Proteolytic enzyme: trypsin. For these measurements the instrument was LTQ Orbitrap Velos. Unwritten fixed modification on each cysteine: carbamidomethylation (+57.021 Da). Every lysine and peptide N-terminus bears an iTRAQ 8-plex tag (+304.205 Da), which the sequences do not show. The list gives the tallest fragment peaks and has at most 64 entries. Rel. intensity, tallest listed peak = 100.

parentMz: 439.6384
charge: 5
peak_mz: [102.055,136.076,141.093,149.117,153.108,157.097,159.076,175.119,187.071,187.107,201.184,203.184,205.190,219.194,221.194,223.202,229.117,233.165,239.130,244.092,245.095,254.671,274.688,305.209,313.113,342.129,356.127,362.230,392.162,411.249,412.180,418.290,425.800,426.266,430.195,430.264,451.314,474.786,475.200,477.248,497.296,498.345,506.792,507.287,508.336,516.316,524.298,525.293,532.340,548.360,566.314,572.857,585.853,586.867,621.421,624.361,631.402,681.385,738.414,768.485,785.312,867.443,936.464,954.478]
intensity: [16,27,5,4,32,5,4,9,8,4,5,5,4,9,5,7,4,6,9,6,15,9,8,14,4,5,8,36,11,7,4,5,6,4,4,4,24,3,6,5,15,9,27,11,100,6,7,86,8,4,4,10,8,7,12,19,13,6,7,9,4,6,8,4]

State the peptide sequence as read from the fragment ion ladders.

The precursor at m/z 439.6384, charge 5+, has a neutral mass of 2193.156 Da.

Take water plus a proton (19.018) as the start and read the y series from the C-terminus:
y1 451.314: +432.296 = K(+304.21)
y2 508.336: +57.022 = G
y3 621.421: +113.085 = L/I
y4 768.485: +147.064 = F
Intact peptide (MH+) less the final y ion: 1425.68 = an unresolved gap

Here is the b series, read from the N-terminus and starting from a proton (1.007):
b1 362.230: +361.223 = G with the terminal +304.21
b2 525.293: +163.063 = Y
b3 624.361: +99.068 = V
b4 681.385: +57.024 = G
b6 867.443: +186.058 = a gap consistent with A + D, or E + G
b7 954.478: +87.035 = S

Across the two ladders, b 954.478 to the complement of y 768.485: 472.21 = an unresolved gap

These steps get as far as GYVG[186.058 Da]S[472.21 Da]FLGK, leaving the gaps open. L = Leu or Ile.

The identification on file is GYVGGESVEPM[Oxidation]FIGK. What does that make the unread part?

186.058: GE, 186.064 by calculation
472.21: VEPM[Oxidation], 472.199 by calculation
Its calculated mass is 2193.160 Da, and the precursor gives 2193.156.

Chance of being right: 99%
Annotation: 508.336 = y2; 525.293 = b2; 362.230 = b1; 136.076 = imm. Y; 506.792 = y6^2+; 451.314 = y1; 624.361 = b3; 102.055 = imm. E; 245.095 = internal-PM[Oxidation]; 497.296 = a2; 305.209 = cleaved tag; 621.421 = y3; 392.162 = internal-PM[Oxidation]F; 507.287 = b2-H2O; 768.485 = y4; 254.671 = y2^2+; 936.464 = b7-H2O; 187.071 = internal-GE; 681.385 = b4; 867.443 = b6; 244.092 = internal-GGE; 157.097 = internal-VG; 954.478 = b7; 159.076 = internal-GE-CO; 229.117 = internal-VE; 187.107 = internal-SV